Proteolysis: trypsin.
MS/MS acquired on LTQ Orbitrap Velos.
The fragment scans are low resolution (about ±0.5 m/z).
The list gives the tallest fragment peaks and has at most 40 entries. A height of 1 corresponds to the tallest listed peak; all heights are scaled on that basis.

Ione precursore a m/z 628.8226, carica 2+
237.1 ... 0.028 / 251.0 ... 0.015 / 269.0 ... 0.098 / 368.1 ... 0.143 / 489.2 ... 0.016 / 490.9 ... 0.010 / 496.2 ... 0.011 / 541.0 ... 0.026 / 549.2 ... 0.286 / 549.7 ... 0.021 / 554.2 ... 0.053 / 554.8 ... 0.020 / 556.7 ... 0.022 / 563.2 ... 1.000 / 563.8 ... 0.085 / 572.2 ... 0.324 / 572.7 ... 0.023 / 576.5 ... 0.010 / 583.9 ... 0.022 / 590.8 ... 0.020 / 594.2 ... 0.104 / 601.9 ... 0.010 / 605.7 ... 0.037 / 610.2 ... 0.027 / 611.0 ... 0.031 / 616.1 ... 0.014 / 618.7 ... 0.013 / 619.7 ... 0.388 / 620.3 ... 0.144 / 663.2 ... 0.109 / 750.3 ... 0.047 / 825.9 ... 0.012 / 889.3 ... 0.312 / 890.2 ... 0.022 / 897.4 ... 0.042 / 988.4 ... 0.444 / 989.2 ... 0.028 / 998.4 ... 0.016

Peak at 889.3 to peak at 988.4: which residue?
For a gap of 99.1, the match is valine (V), with residue mass 99.1.

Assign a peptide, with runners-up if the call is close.
  SGNTFRPEVHL | very high, 99%

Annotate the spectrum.
251.0 y2-18; 269.0 y2; 368.1 y3; 556.7 y9(2+); 563.2 b10(2+); 594.2 y5; 619.7 prec-18(2+); 663.2 b6; 750.3 y6; 889.3 b8; 890.2 b8 isotope; 897.4 y7; 988.4 b9

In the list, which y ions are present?
y2, y3, y5, y6, y7 and y9.

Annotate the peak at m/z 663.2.
The m/z 663.2 peak is b6, meaning the first 6 residues (SGNTFR), charge 1+.

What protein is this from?
Immunoglobulin alpha-2 heavy chain (P0DOX2), residues 324 to 334; number of other genes with the same peptide: 2.

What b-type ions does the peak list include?
b6, b8, b9 and b10.